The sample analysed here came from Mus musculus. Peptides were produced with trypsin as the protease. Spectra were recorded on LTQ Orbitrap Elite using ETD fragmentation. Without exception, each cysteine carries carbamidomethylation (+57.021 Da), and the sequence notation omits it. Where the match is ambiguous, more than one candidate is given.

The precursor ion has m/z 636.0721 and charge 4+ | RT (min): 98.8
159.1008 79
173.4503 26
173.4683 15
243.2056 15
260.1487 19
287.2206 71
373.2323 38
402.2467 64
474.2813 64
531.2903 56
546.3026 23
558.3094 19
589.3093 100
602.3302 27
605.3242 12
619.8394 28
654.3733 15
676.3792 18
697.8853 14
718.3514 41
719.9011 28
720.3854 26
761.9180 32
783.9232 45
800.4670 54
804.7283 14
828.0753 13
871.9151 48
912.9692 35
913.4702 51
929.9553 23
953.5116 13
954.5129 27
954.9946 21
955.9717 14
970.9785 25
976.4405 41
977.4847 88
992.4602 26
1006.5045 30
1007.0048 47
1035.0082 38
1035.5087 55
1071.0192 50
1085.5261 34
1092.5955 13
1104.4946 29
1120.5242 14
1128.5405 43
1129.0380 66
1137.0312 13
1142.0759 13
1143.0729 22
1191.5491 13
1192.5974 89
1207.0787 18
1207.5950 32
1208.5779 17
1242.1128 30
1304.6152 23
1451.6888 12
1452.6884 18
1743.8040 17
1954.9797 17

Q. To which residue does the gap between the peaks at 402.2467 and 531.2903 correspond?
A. They sit 129.0436 apart, and that matches glutamate (E) (residue mass 129.0426).

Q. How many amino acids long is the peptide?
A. The peptide is 22 residues long.

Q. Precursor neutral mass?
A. 2540.259 Da = 4 × (m/z − 1.00728).

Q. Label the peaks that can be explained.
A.
605.3242 → y5
992.4602 → y8
1120.5242 → y9
159.1008 → z1
260.1487 → z2
373.2323 → z3
474.2813 → z4
589.3093 → z5
718.3514 → z6
976.4405 → z8
1104.4946 → z9
1304.6152 → z11
1451.6888 → z12
871.9151 → z15^2
970.9785 → z17^2
1006.5045 → z18^2
1071.0192 → z19^2
1128.5405 → z20^2
804.7283 → z21^3
287.2206 → c2
402.2467 → c3
531.2903 → c4
602.3302 → c5
800.4670 → c7
546.3026 → c10^2
619.8394 → c11^2
676.3792 → c12^2
719.9011 → c13^2
783.9232 → c14^2
912.9692 → c16^2
977.4847 → c17^2
1035.0082 → c18^2
1085.5261 → c19^2
1142.0759 → c20^2
1192.5974 → c21^2
1452.6884 → z12+H
913.4702 → c16^2 iso1
1007.0048 → z18^2 iso1
1035.5087 → c18^2 iso1
1129.0380 → z20^2 iso1

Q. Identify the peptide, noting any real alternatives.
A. LRDEAVVHPGFLSQEEEDTLTR
How sure: 99%
Also possible: -